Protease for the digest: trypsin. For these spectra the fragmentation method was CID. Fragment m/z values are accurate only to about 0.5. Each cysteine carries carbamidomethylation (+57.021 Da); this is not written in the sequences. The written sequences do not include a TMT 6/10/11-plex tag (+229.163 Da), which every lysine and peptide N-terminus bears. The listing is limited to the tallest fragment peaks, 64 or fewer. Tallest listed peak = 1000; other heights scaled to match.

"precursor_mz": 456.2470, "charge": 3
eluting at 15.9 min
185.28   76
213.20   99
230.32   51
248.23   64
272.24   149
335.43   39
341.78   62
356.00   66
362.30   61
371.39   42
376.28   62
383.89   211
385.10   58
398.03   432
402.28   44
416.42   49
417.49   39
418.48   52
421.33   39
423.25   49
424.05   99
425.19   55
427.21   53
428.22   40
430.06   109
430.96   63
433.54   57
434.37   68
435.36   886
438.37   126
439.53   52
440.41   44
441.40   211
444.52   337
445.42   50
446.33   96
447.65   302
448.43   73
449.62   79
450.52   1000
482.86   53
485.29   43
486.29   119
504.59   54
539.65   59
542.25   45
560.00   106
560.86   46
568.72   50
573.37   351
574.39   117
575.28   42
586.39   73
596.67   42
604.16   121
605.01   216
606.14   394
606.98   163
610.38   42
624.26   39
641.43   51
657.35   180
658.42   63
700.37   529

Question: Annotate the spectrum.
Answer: 272.24 is y2 | 486.29 is y4 | 573.37 is y5 | 657.35 is b5 | 398.03 is b6²⁺ | 441.40 is b7²⁺ | 485.29 is a3 | 450.52 is precursor-H2O³⁺ | 574.39 is y5 isotope | 658.42 is b5 isotope

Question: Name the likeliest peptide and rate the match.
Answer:
  EGPSGHSTLPR [0.99]

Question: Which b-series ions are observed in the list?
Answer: b5, b6 and b7.

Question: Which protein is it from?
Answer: Tensin-2 (TNS2, Q63HR2), residues 882 to 892.

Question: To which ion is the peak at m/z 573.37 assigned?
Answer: m/z 573.37 is labelled y5, which refers to the last 5 residues (STLPR), charge 1+.